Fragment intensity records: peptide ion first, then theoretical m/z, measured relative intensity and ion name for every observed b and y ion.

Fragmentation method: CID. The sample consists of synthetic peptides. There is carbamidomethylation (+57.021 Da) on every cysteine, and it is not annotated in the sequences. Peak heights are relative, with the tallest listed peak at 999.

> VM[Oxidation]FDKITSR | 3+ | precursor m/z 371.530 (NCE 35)
131.579, int 1 <y2²⁺>
175.119, int 17 <y1>
182.103, int 13 <y3²⁺>
238.645, int 102 <y4²⁺>
247.111, int 168 <b2>
262.151, int 116 <y2>
302.692, int 130 <y5²⁺>
319.154, int 23 <b5²⁺>
360.206, int 80 <y6²⁺>
363.199, int 451 <y3>
394.180, int 37 <b3>
426.220, int 44 <b7²⁺>
433.740, int 999 <y7²⁺>
469.736, int 2 <b8²⁺>
476.283, int 158 <y4>
507.258, int 993 <y8²⁺>
509.206, int 78 <b4>
604.378, int 18 <y5>
637.301, int 95 <b5>
719.405, int 5 <y6>
750.385, int 8 <b6>
851.433, int 1 <b7>
866.473, int 1 <y7>

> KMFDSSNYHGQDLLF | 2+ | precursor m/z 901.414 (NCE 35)
279.170, int 6 <y2>
392.254, int 5 <y3>
407.211, int 9 <b3>
415.214, int 2 <y7²⁺>
487.208, int 4 <b8²⁺>
507.281, int 1 <y4>
522.238, int 85 <b4>
555.737, int 4 <b9²⁺>
584.248, int 3 <b10²⁺>
597.283, int 6 <y10²⁺>
609.270, int 13 <b5>
635.340, int 8 <y5>
648.277, int 22 <b11²⁺>
692.361, int 9 <y6>
696.302, int 28 <b6>
698.312, int 5 <y12²⁺>
705.791, int 205 <b12²⁺>
762.333, int 375 <b13²⁺>
771.847, int 9 <y13²⁺>
810.345, int 177 <b7>
818.875, int 999 <b14²⁺>
829.420, int 92 <y7>
837.367, int 22 <y14²⁺>
973.408, int 53 <b8>
992.484, int 26 <y8>
1106.526, int 18 <y9>
1110.467, int 114 <b9>
1167.489, int 21 <b10>
1193.559, int 25 <y10>
1280.591, int 130 <y11>
1295.547, int 18 <b11>
1395.618, int 28 <y12>
1410.574, int 32 <b12>
1523.658, int 12 <b13>
1542.686, int 25 <y13>
1673.726, int 21 <y14>

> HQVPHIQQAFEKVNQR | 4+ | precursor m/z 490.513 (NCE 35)
152.092, int 10 <y2²⁺>
175.119, int 101 <y1>
183.100, int 76 <b3²⁺>
200.440, int 86 <b5³⁺>
209.114, int 28 <y3²⁺>
215.466, int 48 <y5³⁺>
238.134, int 18 <b6³⁺>
258.480, int 110 <y6³⁺>
258.648, int 110 <y4²⁺>
266.125, int 154 <b2>
280.821, int 3 <b7³⁺>
300.156, int 613 <b5²⁺>
303.178, int 86 <y2>
307.503, int 31 <y7³⁺>
322.696, int 164 <y5²⁺>
323.507, int 78 <b8³⁺>
331.182, int 44 <y8³⁺>
347.186, int 135 <b9³⁺>
356.698, int 175 <b6²⁺>
365.193, int 226 <b3>
373.868, int 29 <y9³⁺>
387.217, int 106 <y6²⁺>
396.209, int 633 <b10³⁺>
416.555, int 111 <y10³⁺>
417.220, int 691 <y3>
420.727, int 218 <b7²⁺>
439.223, int 98 <b11³⁺>
454.249, int 691 <y11³⁺>
460.751, int 230 <y7²⁺>
462.246, int 492 <b4>
481.921, int 907 <b12³⁺>
496.270, int 49 <y8²⁺>
499.936, int 301 <y12³⁺>
514.944, int 244 <b13³⁺>
516.289, int 756 <y4>
520.275, int 534 <b9²⁺>
532.286, int 424 <y13³⁺>
552.958, int 45 <b14³⁺>
560.299, int 332 <y9²⁺>
565.309, int 393 <y14³⁺>
593.809, int 317 <b10²⁺>
595.645, int 172 <b15³⁺>
599.305, int 634 <b5>
607.995, int 270 <y15³⁺>
624.328, int 361 <y10²⁺>
644.384, int 268 <y5>
658.331, int 598 <b11²⁺>
680.870, int 999 <y11²⁺>
712.389, int 106 <b6>
722.378, int 86 <b12²⁺>
749.400, int 111 <y12²⁺>
773.426, int 122 <y6>
797.926, int 366 <y13²⁺>
840.448, int 70 <b7>
847.460, int 4 <y14²⁺>
920.495, int 45 <y7>
968.506, int 23 <b8>
991.532, int 39 <y8>
1039.543, int 29 <b9>
1119.591, int 12 <y9>
1186.612, int 16 <b10>
1315.654, int 2 <b11>

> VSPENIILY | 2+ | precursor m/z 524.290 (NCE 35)
182.081, int 270 <y1>
187.108, int 8 <b2>
284.160, int 4 <b3>
295.165, int 256 <y2>
408.249, int 632 <y3>
413.203, int 21 <b4>
527.246, int 1 <b5>
635.376, int 34 <y5>
640.330, int 999 <b6>
753.414, int 249 <b7>
764.419, int 8 <y6>
861.472, int 32 <y7>
866.498, int 483 <b8>
948.504, int 1 <y8>

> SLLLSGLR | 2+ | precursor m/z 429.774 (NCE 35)
175.119, int 57 <y1>
201.123, int 457 <b2>
216.632, int 1 <y4²⁺>
288.203, int 24 <y2>
314.207, int 567 <b3>
329.716, int 176 <y6²⁺>
345.224, int 238 <y3>
386.258, int 13 <y7²⁺>
514.324, int 161 <b5>
545.341, int 575 <y5>
571.345, int 16 <b6>
658.425, int 999 <y6>
684.429, int 16 <b7>
771.509, int 3 <y7>

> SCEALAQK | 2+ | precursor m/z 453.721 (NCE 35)
147.113, int 39 <y1>
230.150, int 8 <y4²⁺>
248.070, int 351 <b2>
275.171, int 48 <y2>
330.190, int 9 <y6²⁺>
346.208, int 220 <y3>
377.113, int 132 <b3>
410.205, int 111 <y7²⁺>
448.150, int 40 <b4>
459.293, int 71 <y4>
530.330, int 307 <y5>
561.234, int 101 <b5>
632.271, int 57 <b6>
659.372, int 999 <y6>
760.329, int 87 <b7>
819.403, int 6 <y7>